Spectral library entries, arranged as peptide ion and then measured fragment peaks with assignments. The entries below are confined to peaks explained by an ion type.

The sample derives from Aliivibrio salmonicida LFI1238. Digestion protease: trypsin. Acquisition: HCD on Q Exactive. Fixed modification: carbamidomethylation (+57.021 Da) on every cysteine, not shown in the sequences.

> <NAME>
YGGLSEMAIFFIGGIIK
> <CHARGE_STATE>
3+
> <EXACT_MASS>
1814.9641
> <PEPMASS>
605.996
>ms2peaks
129.102=356(y1-H2O) 130.086=199(y1-NH3)
136.076=465(Y immonium) 147.113=398(y1)
157.133=229(internal AI-CO) 185.128=110(internal AI)
201.123=106(internal LS) 217.082=124(internal SE)
228.134=521(internal GGL) 233.165=388(internal IF-CO)
260.197=562(y2) 261.159=186(internal IF)
267.149=394(internal FF-CO) 278.113=232(b3)
295.144=260(internal FF) 341.218=411(internal IGGI)
348.122=155(internal SEM) 375.202=280(internal FIGG)
430.302=201(y4) 487.324=999(y5)
589.260=106(b6-H2O) 600.408=920(y6)
738.310=113(b7) 747.475=927(y7)
791.338=200(b8-H2O) 809.349=252(b8)
894.544=806(y8) 1007.630=110(y9)
Confidence: 99%